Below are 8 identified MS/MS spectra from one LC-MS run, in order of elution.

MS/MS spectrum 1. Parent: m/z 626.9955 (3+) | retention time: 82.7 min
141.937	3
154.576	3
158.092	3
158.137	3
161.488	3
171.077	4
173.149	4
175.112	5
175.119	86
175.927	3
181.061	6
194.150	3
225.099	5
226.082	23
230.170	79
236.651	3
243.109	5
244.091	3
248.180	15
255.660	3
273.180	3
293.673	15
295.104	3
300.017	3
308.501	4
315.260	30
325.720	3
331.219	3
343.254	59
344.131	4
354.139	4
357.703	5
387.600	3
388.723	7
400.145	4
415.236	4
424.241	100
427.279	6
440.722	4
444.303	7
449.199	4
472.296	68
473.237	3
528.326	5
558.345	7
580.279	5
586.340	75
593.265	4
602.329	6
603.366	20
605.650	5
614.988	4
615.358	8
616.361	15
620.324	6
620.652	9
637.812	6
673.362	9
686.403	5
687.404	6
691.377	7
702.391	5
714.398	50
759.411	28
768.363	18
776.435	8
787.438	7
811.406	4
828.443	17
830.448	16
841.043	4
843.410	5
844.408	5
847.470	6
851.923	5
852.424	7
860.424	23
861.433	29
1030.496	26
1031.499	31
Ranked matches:
  (+229.16)-IENQNSDAGSSTIRR with an M+2 precursor, probability 0.99
Backbone bonds with an ion: 11 of 14; Source protein: Zinc finger FYVE domain-containing protein 26 (ZFYVE26, Q68DK2); Organism: Homo sapiens; Neutral mass: 1877.965 Da (M+2 peak)
Marked peaks: 175.12 is y1, 331.22 is y2, 444.30 is y3, 273.18 is y4++, 776.44 is y7, 388.72 is y7++, 847.47 is y8, 424.24 is y8++, 343.25 is b1, 472.30 is b2, 586.34 is b3, 714.40 is b4, 828.44 is b5, 1030.50 is b7, 851.92 is b14++, 158.09 is y1-NH3, 427.28 is y3-NH3, 528.33 is y4-NH3, 615.36 is y5-NH3, 702.39 is y6-NH3, 759.41 is y7-NH3, 830.45 is y8-NH3, 415.24 is y8-H2O++, 473.24 is y9-NH3++, 637.81 is y12-NH3++, 811.41 is b5-NH3, 843.41 is b14-NH3++, 315.26 is a1, 558.35 is a3, 686.40 is a4, 620.32 is parent-H2O+++, 620.65 is parent-NH3+++, 226.08 is int(EN-H2O), 243.11 is int(NQ), 244.09 is int(EN), 230.17 is whole tag, 616.36 is y5-NH3 isotope, 687.40 is a4 isotope, 852.42 is b14++ isotope, 1031.50 is b7 isotope

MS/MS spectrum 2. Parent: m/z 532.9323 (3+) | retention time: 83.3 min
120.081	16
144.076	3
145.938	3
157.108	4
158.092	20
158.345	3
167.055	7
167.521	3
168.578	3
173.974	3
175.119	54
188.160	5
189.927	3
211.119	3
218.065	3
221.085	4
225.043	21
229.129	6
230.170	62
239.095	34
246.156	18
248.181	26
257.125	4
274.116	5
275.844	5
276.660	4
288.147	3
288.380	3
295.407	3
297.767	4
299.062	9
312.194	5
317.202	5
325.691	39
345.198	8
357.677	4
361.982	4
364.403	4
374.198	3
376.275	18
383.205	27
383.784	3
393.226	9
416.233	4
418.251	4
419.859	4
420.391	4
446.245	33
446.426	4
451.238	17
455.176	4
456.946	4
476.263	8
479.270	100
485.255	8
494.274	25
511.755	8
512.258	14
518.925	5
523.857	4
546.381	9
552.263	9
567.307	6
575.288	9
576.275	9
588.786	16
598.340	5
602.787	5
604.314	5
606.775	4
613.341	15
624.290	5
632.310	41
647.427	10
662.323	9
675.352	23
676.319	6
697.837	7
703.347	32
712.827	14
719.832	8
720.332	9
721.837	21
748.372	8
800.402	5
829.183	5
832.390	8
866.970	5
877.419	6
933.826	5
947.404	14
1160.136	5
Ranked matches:
  (+229.16)-SEEGAEDRTFAR, probability 0.99
Backbone bonds with an ion: 11 of 11; Source protein: Structural maintenance of chromosomes protein 1A (SMC1A, Q14683); Organism: Homo sapiens; Neutral mass: 1595.775 Da; Peptide ends: one end was not made by the enzyme
Marked peaks: 175.12 is y1, 246.16 is y2, 393.23 is y3, 494.27 is y4, 325.69 is y5++, 383.21 is y6++, 511.76 is y9++, 576.28 is y10++, 317.20 is b1, 446.25 is b2, 575.29 is b3, 632.31 is b4, 703.35 is b5, 832.39 is b6, 552.26 is b8++, 602.79 is b9++, 676.32 is b10++, 157.11 is y1-H2O, 158.09 is y1-NH3, 229.13 is y2-NH3, 476.26 is y4-H2O, 748.37 is y6-NH3, 374.20 is y6-H2O++, 877.42 is y7-NH3, 418.25 is a2, 604.31 is a4, 675.35 is a5, 120.08 is F immonium, 230.17 is whole tag

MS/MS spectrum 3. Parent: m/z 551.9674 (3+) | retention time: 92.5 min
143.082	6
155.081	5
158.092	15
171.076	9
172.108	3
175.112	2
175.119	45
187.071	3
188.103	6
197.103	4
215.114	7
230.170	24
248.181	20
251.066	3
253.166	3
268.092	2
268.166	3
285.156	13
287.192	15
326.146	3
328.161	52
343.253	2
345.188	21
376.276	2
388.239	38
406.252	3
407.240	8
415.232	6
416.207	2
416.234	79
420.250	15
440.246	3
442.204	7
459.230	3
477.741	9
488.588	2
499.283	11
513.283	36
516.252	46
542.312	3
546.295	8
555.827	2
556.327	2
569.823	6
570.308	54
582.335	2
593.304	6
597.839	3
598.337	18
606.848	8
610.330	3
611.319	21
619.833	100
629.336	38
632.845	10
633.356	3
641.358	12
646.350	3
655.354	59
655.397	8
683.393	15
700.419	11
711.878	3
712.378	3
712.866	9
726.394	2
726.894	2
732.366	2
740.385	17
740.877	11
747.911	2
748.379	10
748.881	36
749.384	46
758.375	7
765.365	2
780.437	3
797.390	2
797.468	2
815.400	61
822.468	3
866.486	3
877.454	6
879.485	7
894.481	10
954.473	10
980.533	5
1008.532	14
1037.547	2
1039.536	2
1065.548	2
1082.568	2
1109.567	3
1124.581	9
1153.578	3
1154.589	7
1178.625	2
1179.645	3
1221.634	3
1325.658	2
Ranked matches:
  (+229.16)-GEPGLRGEIGNP(+15.99)GR, probability 0.90
Backbone bonds with an ion: 13 of 13; Source protein: Collagen alpha-2(I) chain (COL1A2, P08123); Organism: Homo sapiens; Neutral mass: 1652.880 Da
Marked peaks: 175.12 is y1, 345.19 is y3, 459.23 is y4, 516.25 is y5, 629.34 is y6, 758.38 is y7, 815.40 is y8, 619.83 is y12++, 287.19 is b1, 416.23 is b2, 513.28 is b3, 570.31 is b4, 683.39 is b5, 420.25 is b6++, 569.82 is b9++, 598.34 is b10++, 655.35 is b11++, 711.88 is b12++, 740.39 is b13++, 158.09 is y1-NH3, 215.11 is y2-NH3, 328.16 is y3-NH3, 442.20 is y4-NH3, 797.39 is y8-H2O, 954.47 is y9-NH3, 477.74 is y9-NH3++, 1124.58 is y11-NH3, 1221.63 is y12-NH3, 611.32 is y12-NH3++, 822.47 is b6-NH3, 879.49 is b7-NH3, 440.25 is b7-NH3++, 1008.53 is b8-NH3, 1178.63 is b10-NH3, 646.35 is b11-H2O++, 388.24 is a2, 542.31 is a4, 655.40 is a5, 546.30 is parent-NH3+++, 143.08 is int(P(+15.99)G-CO), 155.08 is int(PG), 171.08 is int(P(+15.99)G), 187.07 is int(GE), 268.17 is int(PGL), 285.16 is int(IGN), 610.33 is int(PGLRGE), 230.17 is whole tag, 712.38 is b12++ isotope

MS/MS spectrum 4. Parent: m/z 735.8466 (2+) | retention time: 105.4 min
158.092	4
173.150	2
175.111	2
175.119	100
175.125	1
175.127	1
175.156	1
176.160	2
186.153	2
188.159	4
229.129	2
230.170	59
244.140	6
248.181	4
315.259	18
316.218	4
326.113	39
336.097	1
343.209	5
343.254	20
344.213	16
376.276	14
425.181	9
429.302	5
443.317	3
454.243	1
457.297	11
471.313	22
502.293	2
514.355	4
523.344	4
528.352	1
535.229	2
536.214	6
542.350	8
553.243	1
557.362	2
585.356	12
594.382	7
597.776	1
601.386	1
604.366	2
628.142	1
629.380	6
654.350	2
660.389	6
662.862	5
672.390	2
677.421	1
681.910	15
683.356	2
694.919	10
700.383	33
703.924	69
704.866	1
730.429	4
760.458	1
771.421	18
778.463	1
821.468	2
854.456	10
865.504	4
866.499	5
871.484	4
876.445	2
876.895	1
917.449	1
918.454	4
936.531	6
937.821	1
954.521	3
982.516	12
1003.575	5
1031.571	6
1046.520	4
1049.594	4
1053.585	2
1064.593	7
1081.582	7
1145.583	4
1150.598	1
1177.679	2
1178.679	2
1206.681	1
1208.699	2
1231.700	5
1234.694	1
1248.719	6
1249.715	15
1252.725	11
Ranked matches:
  (+229.16)-NLQDAM(+15.99)QVC(+47.98)R, probability 0.90
Backbone bonds with an ion: 9 of 9; Source protein: T-complex protein 1 subunit gamma (CCT3, P49368); Organism: Homo sapiens; Neutral mass: 1469.679 Da
Marked peaks: 175.12 is y1, 326.11 is y2, 425.18 is y3, 553.24 is y4, 344.21 is b1, 457.30 is b2, 585.36 is b3, 700.38 is b4, 771.42 is b5, 918.45 is b6, 1046.52 is b7, 1145.58 is b8, 158.09 is y1-NH3, 535.23 is y4-H2O, 536.21 is y4-NH3, 683.36 is b4-NH3, 854.46 is b6-CH4SO, 982.52 is b7-CH4SO, 1081.58 is b8-CH4SO, 316.22 is a1, 429.30 is a2, 557.36 is a3, 672.39 is a4, 230.17 is whole tag

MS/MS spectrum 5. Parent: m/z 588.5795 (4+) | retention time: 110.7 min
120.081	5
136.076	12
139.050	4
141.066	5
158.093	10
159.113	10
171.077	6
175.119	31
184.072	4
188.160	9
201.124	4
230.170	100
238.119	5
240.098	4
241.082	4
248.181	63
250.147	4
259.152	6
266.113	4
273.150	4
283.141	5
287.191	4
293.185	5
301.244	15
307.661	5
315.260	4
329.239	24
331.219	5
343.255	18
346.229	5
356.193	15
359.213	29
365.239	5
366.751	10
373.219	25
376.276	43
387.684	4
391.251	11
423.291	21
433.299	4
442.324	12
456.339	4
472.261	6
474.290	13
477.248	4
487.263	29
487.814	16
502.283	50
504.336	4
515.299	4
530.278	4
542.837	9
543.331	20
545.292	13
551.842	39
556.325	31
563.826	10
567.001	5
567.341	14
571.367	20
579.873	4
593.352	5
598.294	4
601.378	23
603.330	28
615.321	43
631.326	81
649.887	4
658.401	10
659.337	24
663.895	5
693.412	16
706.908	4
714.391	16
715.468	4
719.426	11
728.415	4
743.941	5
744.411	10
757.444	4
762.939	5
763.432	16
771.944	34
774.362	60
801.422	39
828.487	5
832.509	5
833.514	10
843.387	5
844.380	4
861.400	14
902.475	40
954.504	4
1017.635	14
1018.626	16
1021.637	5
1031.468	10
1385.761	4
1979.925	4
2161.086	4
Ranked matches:
  (+229.16)-GSQELGM(+15.99)SNVQELSLRK(+229.16) with an M+1 precursor, probability 0.90
Backbone bonds with an ion: 11 of 16; Source protein: Brefeldin A-inhibited guanine nucleotide-exchange protein 1 (ARFGEF1, Q9Y6D6); Organism: Homo sapiens; Neutral mass: 2350.289 Da (M+1 peak)
Marked peaks: 376.28 is y1, 366.75 is y4++, 423.29 is y5++, 487.81 is y6++, 551.84 is y7++, 601.38 is y8++, 658.40 is y9++, 287.19 is b1, 502.28 is b3, 631.33 is b4, 744.41 is b5, 715.47 is y4-NH3, 542.84 is y7-H2O++, 543.33 is y7-NH3++, 649.89 is y9-NH3++, 346.23 is a2, 474.29 is a3, 603.33 is a4, 230.17 is whole tag

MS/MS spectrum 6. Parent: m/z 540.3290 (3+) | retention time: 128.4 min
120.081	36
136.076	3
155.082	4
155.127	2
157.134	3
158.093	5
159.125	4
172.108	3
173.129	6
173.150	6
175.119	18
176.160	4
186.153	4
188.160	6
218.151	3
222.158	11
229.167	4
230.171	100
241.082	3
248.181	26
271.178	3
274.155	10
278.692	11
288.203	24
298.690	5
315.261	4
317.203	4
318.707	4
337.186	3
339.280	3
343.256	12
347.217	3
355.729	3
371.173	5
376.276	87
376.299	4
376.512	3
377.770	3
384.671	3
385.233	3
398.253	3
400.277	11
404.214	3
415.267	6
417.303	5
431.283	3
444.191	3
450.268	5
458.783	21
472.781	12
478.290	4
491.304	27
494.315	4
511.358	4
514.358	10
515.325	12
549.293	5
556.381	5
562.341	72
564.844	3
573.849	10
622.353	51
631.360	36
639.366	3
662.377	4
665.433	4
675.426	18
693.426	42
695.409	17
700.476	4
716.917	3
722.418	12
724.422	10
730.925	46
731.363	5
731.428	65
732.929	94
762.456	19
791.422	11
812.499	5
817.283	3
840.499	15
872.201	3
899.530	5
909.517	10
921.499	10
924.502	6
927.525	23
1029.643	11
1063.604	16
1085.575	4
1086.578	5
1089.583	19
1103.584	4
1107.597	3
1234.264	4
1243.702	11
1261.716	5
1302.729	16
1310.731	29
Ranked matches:
  (+229.16)-LGRPGFSIADK(+229.16), probability 0.99
Backbone bonds with an ion: 9 of 10; Source protein: Large ribosomal subunit protein uL5 (RPL11, P62913); Organism: Homo sapiens; Neutral mass: 1617.965 Da; Peptide ends: one end was not made by the enzyme
Marked peaks: 376.28 is y1, 491.30 is y2, 562.34 is y3, 675.43 is y4, 762.46 is y5, 909.52 is y6, 1063.60 is y8, 343.26 is b1, 400.28 is b2, 556.38 is b3, 278.69 is b3++, 355.73 is b5++, 472.78 is b7++, 564.84 is b9++, 1243.70 is b10, 622.35 is b10++, 318.71 is b4-NH3++, 693.43 is b5-NH3, 347.22 is b5-NH3++, 840.50 is b6-NH3, 927.53 is b7-NH3, 315.26 is a1, 120.08 is F immonium, 230.17 is whole tag

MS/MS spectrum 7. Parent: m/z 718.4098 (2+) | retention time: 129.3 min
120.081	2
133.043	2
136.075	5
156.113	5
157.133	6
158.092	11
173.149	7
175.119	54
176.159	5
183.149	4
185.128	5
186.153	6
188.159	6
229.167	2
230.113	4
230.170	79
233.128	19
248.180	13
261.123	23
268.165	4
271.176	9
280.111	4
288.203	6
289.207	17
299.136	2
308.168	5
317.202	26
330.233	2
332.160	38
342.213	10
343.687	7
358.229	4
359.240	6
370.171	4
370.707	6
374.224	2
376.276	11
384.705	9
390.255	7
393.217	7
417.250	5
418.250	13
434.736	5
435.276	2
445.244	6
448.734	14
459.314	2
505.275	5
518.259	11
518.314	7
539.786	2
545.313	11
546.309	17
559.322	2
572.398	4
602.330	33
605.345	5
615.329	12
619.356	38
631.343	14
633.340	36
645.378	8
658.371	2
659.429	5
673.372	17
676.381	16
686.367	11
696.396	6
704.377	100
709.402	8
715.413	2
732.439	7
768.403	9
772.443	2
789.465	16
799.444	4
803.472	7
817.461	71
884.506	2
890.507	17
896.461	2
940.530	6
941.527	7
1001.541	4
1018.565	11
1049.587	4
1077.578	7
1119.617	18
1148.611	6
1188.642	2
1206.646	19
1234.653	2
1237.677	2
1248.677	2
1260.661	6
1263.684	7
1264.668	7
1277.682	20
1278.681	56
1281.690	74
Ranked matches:
  (+229.16)-STQSAIPYALR, probability 0.99
Backbone bonds with an ion: 9 of 10; Source protein: Fibrinogen gamma chain (FGG, P02679); Organism: Homo sapiens; Neutral mass: 1434.805 Da; Peptide ends: one end was not made by the enzyme
Marked peaks: 175.12 is y1, 288.20 is y2, 359.24 is y3, 619.36 is y5, 732.44 is y6, 803.47 is y7, 890.51 is y8, 1018.57 is y9, 1119.62 is y10, 317.20 is b1, 418.25 is b2, 546.31 is b3, 633.34 is b4, 704.38 is b5, 817.46 is b6, 1077.58 is b8, 1148.61 is b9, 158.09 is y1-NH3, 271.18 is y2-NH3, 342.21 is y3-NH3, 505.28 is y4-NH3, 602.33 is y5-NH3, 715.41 is y6-NH3, 1001.54 is y9-NH3, 615.33 is b4-H2O, 686.37 is b5-H2O, 799.44 is b6-H2O, 289.21 is a1, 390.26 is a2, 518.31 is a3, 605.35 is a4, 676.38 is a5, 789.47 is a6, 1049.59 is a8, 709.40 is parent-H2O++, 157.13 is int(AI-CO), 185.13 is int(AI), 230.11 is int(TQ), 233.13 is int(PY-CO), 261.12 is int(PY), 332.16 is int(PYA), 445.24 is int(AIPY), 136.08 is Y immonium, 230.17 is whole tag

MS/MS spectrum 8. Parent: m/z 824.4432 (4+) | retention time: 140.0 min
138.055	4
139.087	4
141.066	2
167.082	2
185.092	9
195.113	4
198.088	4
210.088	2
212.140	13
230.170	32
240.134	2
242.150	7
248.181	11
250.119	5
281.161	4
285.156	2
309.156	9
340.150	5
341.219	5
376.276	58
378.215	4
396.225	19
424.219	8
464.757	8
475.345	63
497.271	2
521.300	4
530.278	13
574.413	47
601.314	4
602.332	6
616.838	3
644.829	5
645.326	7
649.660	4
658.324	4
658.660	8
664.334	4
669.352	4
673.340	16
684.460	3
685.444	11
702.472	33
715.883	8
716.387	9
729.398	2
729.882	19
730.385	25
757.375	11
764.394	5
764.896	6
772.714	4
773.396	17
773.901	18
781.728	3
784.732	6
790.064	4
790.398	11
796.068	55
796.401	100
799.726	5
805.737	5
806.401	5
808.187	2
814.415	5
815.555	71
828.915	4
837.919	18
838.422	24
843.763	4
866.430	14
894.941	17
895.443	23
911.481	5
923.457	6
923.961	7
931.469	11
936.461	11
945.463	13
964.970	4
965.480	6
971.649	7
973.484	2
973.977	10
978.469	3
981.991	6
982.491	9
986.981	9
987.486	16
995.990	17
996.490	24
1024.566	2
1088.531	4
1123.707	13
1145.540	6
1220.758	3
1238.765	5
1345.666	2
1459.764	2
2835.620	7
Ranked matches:
  (+229.16)-GGADRIELC(+57.02)SGLSEGGTTPSM(+15.99)GVLQVVK(+229.16) with an M+2 precursor, probability 0.85
  (+229.16)-GGADRIELC(+57.02)SGLSEGGTTP(+15.99)SMGVLQVVK(+229.16) with an M+2 precursor, probability 0.10
The doubt is over which residue is modified.
Backbone bonds with an ion: 19 of 27; Source protein: Copper homeostasis protein cutC homolog (CUTC, Q9NTM9); Organism: Homo sapiens; Neutral mass: 3293.744 Da (M+2 peak)
Marked peaks (best match): 376.28 is y1, 475.35 is y2, 574.41 is y3, 702.47 is y4, 815.56 is y5, 971.65 is y7, 530.28 is b4, 464.76 is b7++, 521.30 is b8++, 601.31 is b9++, 644.83 is b10++, 1345.67 is b11, 673.34 is b11++, 729.88 is b12++, 773.40 is b13++, 837.92 is b14++, 866.43 is b15++, 894.94 is b16++, 945.46 is b17++, 995.99 is b18++, 684.46 is y4-H2O, 685.44 is y4-NH3, 1238.77 is y10-CH4SO, 669.35 is b5-NH3, 911.48 is b7-NH3, 1024.57 is b8-NH3, 664.33 is b11-H2O++, 764.39 is b13-H2O++, 828.92 is b14-H2O++, 936.46 is b17-H2O++, 986.98 is b18-H2O++, 167.08 is int(PS-H2O), 185.09 is int(PS), 242.15 is int(LQ), 341.22 is int(VLQ), 230.17 is whole tag, 645.33 is b10++ isotope, 730.39 is b12++ isotope, 764.90 is b13-H2O++ isotope, 773.90 is b13++ isotope, 838.42 is b14++ isotope, 895.44 is b16++ isotope, 987.49 is b18-H2O++ isotope, 996.49 is b18++ isotope

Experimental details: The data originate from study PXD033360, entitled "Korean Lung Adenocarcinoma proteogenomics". Sample: Homo sapiens. Proteogenomic study of lung adenocarcinoma in never-smokers lacking EGFR and ALK alterations, integrating genome, transcriptome and TMT-based proteome and phosphoproteome of tumors and adjacent normal tissue. Tumors were classified into proliferation, immune, angiogenesis and metabolism subgroups with distinct outcomes. Each run is one high-pH fraction of a TMT 10-plex set mixing several patients' samples. The sample: material: lung tissue; clinical group: never-smoker lung adenocarcinoma without EGFR or ALK alteration; extract: tryptic peptides, high-pH reversed-phase fraction, global proteome; fraction: 21. The digestion used trypsin. The instrument was Q Exactive, and the fragmentation method was HCD.